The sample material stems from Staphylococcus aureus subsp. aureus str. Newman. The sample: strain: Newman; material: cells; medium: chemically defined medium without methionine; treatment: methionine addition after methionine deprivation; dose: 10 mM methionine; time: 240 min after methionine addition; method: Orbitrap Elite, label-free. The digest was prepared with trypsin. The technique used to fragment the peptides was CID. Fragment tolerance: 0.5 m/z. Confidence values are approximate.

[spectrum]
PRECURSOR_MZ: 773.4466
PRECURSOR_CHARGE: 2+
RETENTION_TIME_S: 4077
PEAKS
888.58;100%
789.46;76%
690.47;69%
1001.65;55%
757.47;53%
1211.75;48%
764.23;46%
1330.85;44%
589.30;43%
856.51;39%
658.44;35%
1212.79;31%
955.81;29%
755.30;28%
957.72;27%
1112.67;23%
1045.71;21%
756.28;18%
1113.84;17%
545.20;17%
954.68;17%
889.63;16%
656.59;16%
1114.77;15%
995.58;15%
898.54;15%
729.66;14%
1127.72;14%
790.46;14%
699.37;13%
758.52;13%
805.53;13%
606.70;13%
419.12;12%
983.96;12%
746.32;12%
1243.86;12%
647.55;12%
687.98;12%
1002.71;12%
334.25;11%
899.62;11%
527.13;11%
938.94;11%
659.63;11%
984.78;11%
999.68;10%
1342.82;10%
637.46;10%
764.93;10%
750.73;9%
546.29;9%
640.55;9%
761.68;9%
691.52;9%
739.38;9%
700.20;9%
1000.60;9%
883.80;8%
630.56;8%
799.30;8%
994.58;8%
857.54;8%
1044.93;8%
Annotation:
- y7+, 589.30
- y8+, 690.47
- y9+, 789.46
- y10+, 888.58
- y11+, 1001.65
- y12+, 1114.77
- y13+, 1243.86
- y14+, 1330.85
- b5+, 545.20
- b6+, 658.44
- b7+, 757.47
- b8+, 856.51
- b9+, 957.72
- b11+, 1127.72
- b14+, 1342.82
- prec-H2O++, 764.23
- b6+ isotope, 659.63
- y8+ isotope, 691.52
- b7+ isotope, 758.52
- y9+ isotope, 790.46
- b8+ isotope, 857.54
- y10+ isotope, 889.63
- y11+ isotope, 1002.71
Peptide call: SKSELLVVTGLSGAGK (99%)
Chemical formula: C67H120N18O23
Calculated mass: 1544.8774 Da
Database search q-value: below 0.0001
From protein: Nucleotide-binding protein NWMN_0733 (NWMN_0733, A6QF73)
Precursor neutral mass: 1544.879 Da